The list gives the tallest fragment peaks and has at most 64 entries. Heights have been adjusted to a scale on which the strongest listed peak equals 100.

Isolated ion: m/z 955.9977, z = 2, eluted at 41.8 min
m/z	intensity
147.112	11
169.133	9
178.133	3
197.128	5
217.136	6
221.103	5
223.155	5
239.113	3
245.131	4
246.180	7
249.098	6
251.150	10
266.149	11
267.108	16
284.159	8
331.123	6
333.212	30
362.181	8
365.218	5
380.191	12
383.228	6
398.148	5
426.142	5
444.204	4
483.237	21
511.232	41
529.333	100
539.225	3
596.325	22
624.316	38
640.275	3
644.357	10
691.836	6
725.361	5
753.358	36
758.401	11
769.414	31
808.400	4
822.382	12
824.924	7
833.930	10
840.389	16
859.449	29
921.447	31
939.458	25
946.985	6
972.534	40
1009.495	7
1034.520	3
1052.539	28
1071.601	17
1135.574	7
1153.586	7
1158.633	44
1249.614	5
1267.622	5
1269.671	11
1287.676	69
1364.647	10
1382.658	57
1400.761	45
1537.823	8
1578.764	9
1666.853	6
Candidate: LMEHLESVLTNDPVSVK [0.99]
Mods: none | Calculated monoisotopic mass: 1909.9819 Da | Precursor mass error: -0.6 ppm | Measured neutral mass: 1909.981 Da | Order not fixed by the main ion series: L1-M2, P13-V14
Annotation: 147.112 (y1 +K); 246.180 (y2 +V); 333.212 (y3 +S); 529.333 (y5 +PV); 644.357 (y6 +D); 758.401 (y7 +N); 859.449 (y8 +T); 972.534 (y9 +L); 1071.601 (y10 +V); 1158.633 (y11 +S); 1287.676 (y12 +E); 1400.761 (y13 +L); 1537.823 (y14 +H); 769.414 (y14^2+); 1666.853 (y15 +E); 833.930 (y15^2+); 245.131 (b2 +LM); 511.232 (b4 +EH); 624.316 (b5 +L); 753.358 (b6 +E); 840.389 (b7 +S); 939.458 (b8 +V); 1052.539 (b9 +L); 1153.586 (b10 +T); 1267.622 (b11 +N); 1382.658 (b12 +D); 691.836 (b12^2+); 1269.671 (y12-H2O); 824.924 (y15-H2O^2+); 822.382 (b7-H2O); 921.447 (b8-H2O); 1135.574 (b10-H2O); 1249.614 (b11-H2O); 1364.647 (b12-H2O); 217.136 (a2); 483.237 (a4); 596.325 (a5); 725.361 (a6); 946.985 (parent-H2O^2+); 169.133 (int PV-CO); 197.128 (int PV); 223.155 (int HL-CO); 239.113 (int EH-CO); 249.098 (int EH-H2O); 251.150 (int HL); 266.149 (int PVS-H2O); 267.108 (int EH); 284.159 (int PVS); 331.123 (int TND); 362.181 (int EHL-H2O); 380.191 (int EHL); 383.228 (int PVSV); 398.148 (int MEH); 444.204 (int LTND)

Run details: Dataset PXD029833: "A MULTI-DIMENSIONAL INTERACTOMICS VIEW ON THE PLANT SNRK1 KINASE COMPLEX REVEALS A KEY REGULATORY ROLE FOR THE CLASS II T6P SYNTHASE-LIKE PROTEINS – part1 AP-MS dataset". Species of origin: Arabidopsis thaliana. Enzyme used for proteolysis: trypsin.